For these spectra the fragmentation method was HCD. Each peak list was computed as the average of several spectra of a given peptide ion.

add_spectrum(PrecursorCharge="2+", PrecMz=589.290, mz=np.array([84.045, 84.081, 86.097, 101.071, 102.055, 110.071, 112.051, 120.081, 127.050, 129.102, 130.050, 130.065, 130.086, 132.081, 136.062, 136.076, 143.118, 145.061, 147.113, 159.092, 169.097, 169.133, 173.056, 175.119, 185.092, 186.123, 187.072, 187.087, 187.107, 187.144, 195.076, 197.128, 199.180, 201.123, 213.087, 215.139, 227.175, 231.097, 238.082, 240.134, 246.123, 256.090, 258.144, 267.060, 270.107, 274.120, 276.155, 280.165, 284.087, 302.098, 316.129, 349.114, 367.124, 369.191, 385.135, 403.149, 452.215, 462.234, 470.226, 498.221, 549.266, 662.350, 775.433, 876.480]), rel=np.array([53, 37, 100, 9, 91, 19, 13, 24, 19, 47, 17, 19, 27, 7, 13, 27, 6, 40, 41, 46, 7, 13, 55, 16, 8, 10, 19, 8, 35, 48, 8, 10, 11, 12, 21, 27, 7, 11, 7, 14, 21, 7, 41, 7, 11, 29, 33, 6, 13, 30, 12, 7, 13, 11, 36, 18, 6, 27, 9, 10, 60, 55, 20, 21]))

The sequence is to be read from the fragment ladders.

Precursor neutral mass is 1176.565 Da (m/z 589.290, charge state 2+).

y series, C-terminal end first, starting from the mass of water plus a proton (19.018):
y1 147.113: +128.095 = K
y2 276.155: +129.042 = E
y3 462.234: +186.079 = W
y4 549.266: +87.032 = S
y5 662.350: +113.084 = L/I
y6 775.433: +113.083 = L/I
y7 876.480: +101.047 = T
The gap from the last y ion to the whole peptide (MH+) is 301.09, which corresponds to a gap that fits D + W (order open)

b ions: N-terminus first, starting mass one proton (1.007):
b2 173.056: +172.049 = a gap that fits D + G (order open)
b3 302.098: +129.042 = E
b4 403.149: +101.051 = T

Result: [172.049]ETLLSWEK, incomplete where a mass is shown. L = Leu or Ile.

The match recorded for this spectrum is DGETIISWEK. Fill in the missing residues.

172.049 Da is DG, whose residues add up to 172.048.
The peptide's calculated mass is 1176.566 Da.

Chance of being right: 99%
Annotated peaks:
86.10	L/I immonium
102.06	E immonium
549.27	y4
662.35	y5
173.06	b2
84.05	E-H2O immonium
187.14	int. TI-CO
129.10	y1-H2O
159.09	W immonium
258.14	y2-H2O
147.11	y1
145.06	a2
84.08	K-NH3 immonium
385.14	b4-H2O
276.16	y2
302.10	b3
274.12	int. SW
462.23	y3
130.09	y1-NH3
215.14	int. TI
876.48	y7
246.12	int. SW-CO
213.09	int. ET-H2O
775.43	y6
187.07	int. GE
403.15	b4
284.09	b3-H2O
201.12	int. IS
316.13	int. WE
231.10	int. ET
199.18	int. II-CO
498.22	b5-H2O
197.13	int. TI-H2O
227.18	int. II